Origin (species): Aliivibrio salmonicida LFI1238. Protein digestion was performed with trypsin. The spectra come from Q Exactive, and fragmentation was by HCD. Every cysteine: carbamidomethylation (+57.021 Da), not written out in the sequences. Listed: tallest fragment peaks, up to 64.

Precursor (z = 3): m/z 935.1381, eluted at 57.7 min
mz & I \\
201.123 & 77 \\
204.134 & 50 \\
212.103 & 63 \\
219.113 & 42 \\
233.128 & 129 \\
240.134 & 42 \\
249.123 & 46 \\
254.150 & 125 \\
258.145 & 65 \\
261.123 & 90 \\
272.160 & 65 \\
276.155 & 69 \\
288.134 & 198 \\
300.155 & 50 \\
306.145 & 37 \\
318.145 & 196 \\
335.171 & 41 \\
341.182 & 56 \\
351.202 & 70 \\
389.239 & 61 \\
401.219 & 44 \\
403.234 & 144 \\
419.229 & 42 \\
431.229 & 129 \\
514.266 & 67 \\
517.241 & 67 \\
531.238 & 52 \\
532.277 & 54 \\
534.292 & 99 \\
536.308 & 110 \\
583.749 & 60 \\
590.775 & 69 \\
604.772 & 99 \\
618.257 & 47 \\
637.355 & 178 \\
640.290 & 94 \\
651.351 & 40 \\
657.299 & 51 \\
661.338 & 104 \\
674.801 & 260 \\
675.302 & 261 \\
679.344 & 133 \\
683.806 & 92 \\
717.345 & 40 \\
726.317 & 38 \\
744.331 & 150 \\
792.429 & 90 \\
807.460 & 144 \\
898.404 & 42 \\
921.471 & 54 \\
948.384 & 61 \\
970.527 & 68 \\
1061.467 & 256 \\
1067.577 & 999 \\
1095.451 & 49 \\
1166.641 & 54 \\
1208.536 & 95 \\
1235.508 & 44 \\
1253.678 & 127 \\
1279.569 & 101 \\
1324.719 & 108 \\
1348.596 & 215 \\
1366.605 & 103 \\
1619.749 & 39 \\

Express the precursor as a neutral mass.
2802.392 Da = 3 × (m/z − 1.00728).

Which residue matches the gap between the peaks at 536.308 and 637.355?
The spacing comes out at 101.047. That corresponds to threonine (T), residue mass 101.048.

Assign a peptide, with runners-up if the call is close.
IGFSDHSPGYFASIASVPYGITFIEK
Est. probability: 0.99

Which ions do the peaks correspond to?
SI internal at 201.123, FA internal at 219.113, PY-CO internal at 233.128, TF internal at 249.123, ASI-H2O internal at 254.150, y2-H2O at 258.145, PY internal at 261.123, ASI internal at 272.160, y2 at 276.155, FAS-H2O internal at 288.134, FAS internal at 306.145, PGY internal at 318.145, y3 at 389.239, FASI internal at 419.229, PYGI internal at 431.229, b10++ at 531.238, PYGIT internal at 532.277, y9++ at 534.292, y4 at 536.308, b11++ at 604.772, y5 at 637.355, b12++ at 640.290, b6 at 657.299, b13-H2O++ at 674.801, b13-H2O++ isotope at 675.302, PYGITF internal at 679.344, b13++ at 683.806, b7-H2O at 726.317, b7 at 744.331, y7 at 807.460, b9 at 898.404, y8 at 970.527, b10 at 1061.467, y9 at 1067.577, y10 at 1166.641, b11 at 1208.536, y11 at 1253.678, b12 at 1279.569, y12 at 1324.719, b13-H2O at 1348.596, b13 at 1366.605, b16-H2O at 1619.749

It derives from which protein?
Sialic acid synthase NeuB (neuB, B6EHB9), residues 204 to 229.

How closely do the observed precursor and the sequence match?
The theoretical value, m/z 935.1374, yields a relative error of +0.7 ppm.

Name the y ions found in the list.
y2, y3, y4, y5, y7, y8, y9, y10, y11 and y12.

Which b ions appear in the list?
b6, b7, b9, b10, b11, b12 and b13.